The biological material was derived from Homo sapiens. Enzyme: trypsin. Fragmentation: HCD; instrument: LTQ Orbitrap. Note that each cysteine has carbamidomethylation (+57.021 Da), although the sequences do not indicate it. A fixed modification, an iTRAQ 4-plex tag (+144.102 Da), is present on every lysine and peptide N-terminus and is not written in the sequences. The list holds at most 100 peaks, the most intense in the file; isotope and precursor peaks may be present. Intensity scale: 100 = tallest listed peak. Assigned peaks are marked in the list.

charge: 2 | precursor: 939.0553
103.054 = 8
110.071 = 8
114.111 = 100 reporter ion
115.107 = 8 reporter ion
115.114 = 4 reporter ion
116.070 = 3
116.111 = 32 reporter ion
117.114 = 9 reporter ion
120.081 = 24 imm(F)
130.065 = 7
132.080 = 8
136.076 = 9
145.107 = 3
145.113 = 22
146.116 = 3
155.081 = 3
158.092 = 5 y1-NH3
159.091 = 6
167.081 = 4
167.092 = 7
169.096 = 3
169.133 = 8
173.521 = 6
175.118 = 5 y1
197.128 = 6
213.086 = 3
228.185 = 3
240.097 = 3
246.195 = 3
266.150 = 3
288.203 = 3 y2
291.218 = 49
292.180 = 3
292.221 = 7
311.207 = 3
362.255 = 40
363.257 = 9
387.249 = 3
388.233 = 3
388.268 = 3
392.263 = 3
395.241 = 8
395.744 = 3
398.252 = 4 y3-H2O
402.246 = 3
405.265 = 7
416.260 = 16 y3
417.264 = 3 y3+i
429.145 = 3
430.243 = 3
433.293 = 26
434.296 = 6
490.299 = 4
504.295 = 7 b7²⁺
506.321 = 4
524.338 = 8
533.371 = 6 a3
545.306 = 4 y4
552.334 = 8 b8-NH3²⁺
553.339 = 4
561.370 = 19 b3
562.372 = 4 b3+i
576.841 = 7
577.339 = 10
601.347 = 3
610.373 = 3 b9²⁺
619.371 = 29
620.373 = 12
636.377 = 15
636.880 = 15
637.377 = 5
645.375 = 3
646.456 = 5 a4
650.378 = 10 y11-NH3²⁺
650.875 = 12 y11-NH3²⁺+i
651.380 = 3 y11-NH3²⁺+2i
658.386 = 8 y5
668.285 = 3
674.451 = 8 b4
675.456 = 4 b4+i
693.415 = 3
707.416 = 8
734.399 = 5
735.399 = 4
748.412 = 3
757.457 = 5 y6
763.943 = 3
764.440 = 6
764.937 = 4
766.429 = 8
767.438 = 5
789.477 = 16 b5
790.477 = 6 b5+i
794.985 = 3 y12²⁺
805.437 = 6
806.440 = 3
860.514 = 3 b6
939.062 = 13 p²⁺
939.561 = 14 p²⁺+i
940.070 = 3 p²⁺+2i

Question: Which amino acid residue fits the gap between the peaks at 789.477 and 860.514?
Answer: Gap of 71.037 observed, consistent with residue mass 71.037 for alanine (A).

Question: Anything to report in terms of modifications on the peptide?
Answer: No modifications to list.

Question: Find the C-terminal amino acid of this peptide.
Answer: R, that is, arginine.

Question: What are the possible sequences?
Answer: SGKLDAFLVLEQLR
Confidence: secure

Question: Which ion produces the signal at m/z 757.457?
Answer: m/z 757.457: y6, the last 6 residues (VLEQLR), charge 1+.

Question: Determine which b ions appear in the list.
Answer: b3, b4, b5, b6, b7 and b9.

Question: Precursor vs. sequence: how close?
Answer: The theoretical value, m/z 939.0586, yields a relative error of -3.5 ppm.

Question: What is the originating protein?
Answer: Myosin-11 (MYH11, P35749), residues 687 to 700.